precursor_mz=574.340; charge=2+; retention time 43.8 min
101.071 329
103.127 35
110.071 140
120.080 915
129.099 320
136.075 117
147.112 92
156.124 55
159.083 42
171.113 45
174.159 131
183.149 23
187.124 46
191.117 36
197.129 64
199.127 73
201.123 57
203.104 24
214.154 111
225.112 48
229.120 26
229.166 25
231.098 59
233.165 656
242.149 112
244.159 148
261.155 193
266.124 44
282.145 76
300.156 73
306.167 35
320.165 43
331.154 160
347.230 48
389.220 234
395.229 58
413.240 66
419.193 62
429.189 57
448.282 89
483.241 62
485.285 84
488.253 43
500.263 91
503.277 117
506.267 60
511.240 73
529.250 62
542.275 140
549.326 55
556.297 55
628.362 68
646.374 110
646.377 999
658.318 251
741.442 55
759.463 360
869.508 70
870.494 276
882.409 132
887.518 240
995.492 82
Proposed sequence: FLQLPTTLSK, high, 99%
Elemental formula: C54H90N12O15; Monoisotopic mass: 1146.6649 Da; Bond coverage: 7 of 9; Neutral mass: 1146.665 Da
Interpreted peaks: [(101.071, "immonium Q"), (120.080, "immonium F"), (147.112, "y1"), (201.123, "internal LS"), (203.104, "internal TT"), (214.154, "internal LQ-CO"), (233.165, "a2"), (242.149, "internal LQ"), (261.155, "b2"), (282.145, "internal PTT-H2O"), (300.156, "internal PTT"), (347.230, "y3"), (389.220, "b3"), (413.240, "internal LPTT"), (448.282, "y4"), (485.285, "b4-NH3"), (549.326, "y5"), (628.362, "y6-H2O"), (646.377, "y6"), (741.442, "y7-H2O"), (759.463, "y7"), (869.508, "y8-H2O"), (870.494, "y8-NH3"), (887.518, "y8")]

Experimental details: Digestion of the proteins employed trypsin.